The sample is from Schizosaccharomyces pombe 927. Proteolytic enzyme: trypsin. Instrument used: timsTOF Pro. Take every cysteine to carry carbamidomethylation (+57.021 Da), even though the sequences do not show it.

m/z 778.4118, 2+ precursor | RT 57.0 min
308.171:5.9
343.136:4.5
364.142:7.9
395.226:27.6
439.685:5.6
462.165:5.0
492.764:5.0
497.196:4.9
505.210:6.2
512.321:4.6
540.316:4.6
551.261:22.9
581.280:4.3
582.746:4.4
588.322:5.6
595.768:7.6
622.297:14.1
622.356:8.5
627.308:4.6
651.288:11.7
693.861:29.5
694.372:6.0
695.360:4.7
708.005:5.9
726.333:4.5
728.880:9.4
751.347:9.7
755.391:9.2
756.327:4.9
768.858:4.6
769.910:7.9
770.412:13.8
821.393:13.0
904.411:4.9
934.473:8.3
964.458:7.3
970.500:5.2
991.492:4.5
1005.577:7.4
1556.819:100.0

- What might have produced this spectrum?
  VAHDQAQALGAVFTK [99%]

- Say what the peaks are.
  {"395.23": "y3", "551.26": "b5", "622.30": "b6", "770.41": "parent-NH3++ iso1", "821.39": "b8", "728.88": "y14++", "622.36": "y6", "934.47": "b9", "769.91": "parent-NH3++", "1005.58": "y10", "308.17": "b3", "991.49": "b10"}

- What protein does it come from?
  Small ribosomal subunit protein mS23 (rsm25, O42911), residues 162 to 176.

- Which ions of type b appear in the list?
  b3, b5, b6, b8, b9 and b10.

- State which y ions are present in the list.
  y3, y6, y10 and y14.

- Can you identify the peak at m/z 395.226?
  m/z 395.226, ion y3, the last 3 residues (FTK), charge 1+.